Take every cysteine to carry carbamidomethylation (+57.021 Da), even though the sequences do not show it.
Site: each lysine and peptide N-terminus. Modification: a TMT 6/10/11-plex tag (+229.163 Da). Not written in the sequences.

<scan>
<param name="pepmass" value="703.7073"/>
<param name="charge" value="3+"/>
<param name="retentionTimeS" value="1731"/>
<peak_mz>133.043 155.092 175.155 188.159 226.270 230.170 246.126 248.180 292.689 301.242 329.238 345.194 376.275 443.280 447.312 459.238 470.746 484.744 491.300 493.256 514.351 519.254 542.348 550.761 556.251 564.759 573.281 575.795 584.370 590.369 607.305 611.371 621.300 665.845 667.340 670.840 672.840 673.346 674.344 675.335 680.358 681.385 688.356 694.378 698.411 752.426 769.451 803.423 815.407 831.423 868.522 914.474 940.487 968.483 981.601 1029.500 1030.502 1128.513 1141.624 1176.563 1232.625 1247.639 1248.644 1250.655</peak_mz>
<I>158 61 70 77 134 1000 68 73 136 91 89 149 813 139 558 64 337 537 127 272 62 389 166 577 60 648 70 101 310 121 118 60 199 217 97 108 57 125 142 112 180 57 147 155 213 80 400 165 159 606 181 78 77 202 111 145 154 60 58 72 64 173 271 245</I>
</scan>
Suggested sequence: VNVCEHCLVANHAK (0.99)
Molecular formula: C84[13C]8H151N25[15N]2O25S2 | Calculated monoisotopic mass: 2108.1025 Da | Matched intensity: 58% | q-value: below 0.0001 | From protein: Zinc finger protein-like 1 (ZFPL1, O95159) | Residues: 21-34 | Organism: Homo sapiens | Stretches of unproven order: C4-E5
Assignments: y1 at 376.275 | y2 at 447.312 | y3 at 584.370 | y3^2 at 292.689 | y4 at 698.411 | y5 at 769.451 | y6 at 868.522 | y7 at 981.601 | y7^2 at 491.300 | y8 at 1141.624 | b1 at 329.238 | b2 at 443.280 | b3 at 542.348 | b5 at 831.423 | b6 at 968.483 | b6^2 at 484.744 | b7 at 1128.513 | b7^2 at 564.759 | b8^2 at 621.300 | b9^2 at 670.840 | y4-17 at 681.385 | y5-17 at 752.426 | b7-17^2 at 556.251 | a1 at 301.242 | a3 at 514.351 | a5 at 803.423 | a6 at 940.487 | C(cam) immonium at 133.043 | tag ion at 230.170

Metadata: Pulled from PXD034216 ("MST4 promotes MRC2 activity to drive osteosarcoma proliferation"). Taxonomy: Homo sapiens. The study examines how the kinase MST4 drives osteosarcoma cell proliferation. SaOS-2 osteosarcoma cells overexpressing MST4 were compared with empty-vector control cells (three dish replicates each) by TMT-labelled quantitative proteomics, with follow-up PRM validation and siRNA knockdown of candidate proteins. The sample: strain: SaOS-2; material: osteosarcoma cells; tmt mix: MST4 overexpression and empty vector control, three replicates each. Cleaved with trypsin. Acquisition: HCD on Orbitrap Fusion.